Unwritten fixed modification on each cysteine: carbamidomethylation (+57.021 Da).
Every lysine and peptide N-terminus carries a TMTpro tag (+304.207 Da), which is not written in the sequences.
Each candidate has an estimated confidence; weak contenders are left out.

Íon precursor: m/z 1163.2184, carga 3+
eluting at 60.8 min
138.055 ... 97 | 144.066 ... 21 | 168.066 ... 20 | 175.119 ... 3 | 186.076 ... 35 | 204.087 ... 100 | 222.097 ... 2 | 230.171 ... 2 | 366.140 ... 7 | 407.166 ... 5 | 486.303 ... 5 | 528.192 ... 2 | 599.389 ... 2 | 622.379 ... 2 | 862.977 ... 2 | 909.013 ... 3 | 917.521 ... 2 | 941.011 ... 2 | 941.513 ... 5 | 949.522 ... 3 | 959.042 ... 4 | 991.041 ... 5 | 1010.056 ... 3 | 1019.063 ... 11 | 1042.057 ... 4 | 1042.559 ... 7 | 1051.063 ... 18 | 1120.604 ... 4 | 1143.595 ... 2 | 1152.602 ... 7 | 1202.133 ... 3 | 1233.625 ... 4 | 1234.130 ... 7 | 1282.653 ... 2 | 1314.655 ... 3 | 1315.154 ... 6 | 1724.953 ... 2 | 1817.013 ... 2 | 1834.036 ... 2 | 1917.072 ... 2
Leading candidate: M(ox)IENGSLSFLPTLR carrying about 1590 Da of N-glycan of unsettled composition [90%]
Precursor neutral mass: 3486.633 Da
Marked peaks: HexNAc oxonium at 204.087, HexNAc fragment oxonium at 138.055, HexNAc-H2O oxonium at 186.076, HexNAc fragment oxonium at 144.066, HexNAc-2H2O oxonium at 168.066, Y1²⁺ at 1051.063, Y3²⁺ isotope at 1234.130, HexHexNAc oxonium at 366.140, b8 at 1152.602, Y4²⁺ isotope at 1315.154, y4 at 486.303, Y3²⁺ at 1233.625, Y4²⁺ at 1314.655, y1 at 175.119, Y0²⁺ at 949.522, Hex2HexNAc oxonium at 528.192, y5 at 599.389, b9-NH3 at 1282.653

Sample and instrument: The sample derives from Homo sapiens. Sample details: material: aortic valve leaflet; extract: guanidine HCl extract, glycopeptide enriched (HILIC-Z); multiplexed groups: control valve, noncalcified and calcified regions of diseased valve, pooled reference. The sample was digested using trypsin. Instrument and fragmentation method: Orbitrap Ascend, HCD.